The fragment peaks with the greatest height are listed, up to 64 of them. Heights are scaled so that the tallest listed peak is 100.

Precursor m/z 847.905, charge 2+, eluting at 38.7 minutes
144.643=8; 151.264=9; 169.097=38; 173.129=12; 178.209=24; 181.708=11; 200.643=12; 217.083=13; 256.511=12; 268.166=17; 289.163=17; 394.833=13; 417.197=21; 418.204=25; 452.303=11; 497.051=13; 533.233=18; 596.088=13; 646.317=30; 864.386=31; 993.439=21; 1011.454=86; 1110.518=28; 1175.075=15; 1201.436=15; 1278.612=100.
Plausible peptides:
- LSDTPAVFW[Dioxidation]LDENR: good, 90%
Modifications: dioxidation on W9 | Elemental formula: C75H111N19O26 | Monoisotopic mass: 1693.7948 Da | Matched intensity: 74% | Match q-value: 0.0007 | From protein: Isocitrate dehydrogenase [NADP] (Fjoh_2181, A5FHV4) | Species: Flavobacterium johnsoniae | Observed mass: 1693.795 Da | Order not fixed by the main ion series: L1-T4, P5-A6, N13-R14
Identified fragments: int(PA) at 169.097, a2 at 173.129, int(DT) at 217.083, int(PAV) at 268.166, y2 at 289.163, b4 at 417.197, y3 at 418.204, y4 at 533.233, y5 at 646.317, y6 at 864.386, y7-H2O at 993.439, y7 at 1011.454, y8 at 1110.518, y10 at 1278.612

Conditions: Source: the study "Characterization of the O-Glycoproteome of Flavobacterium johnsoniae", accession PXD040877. Species sampled: Flavobacterium johnsoniae UW101. The peptides come from proteins digested with trypsin. Spectrometer: Orbitrap Fusion Lumos.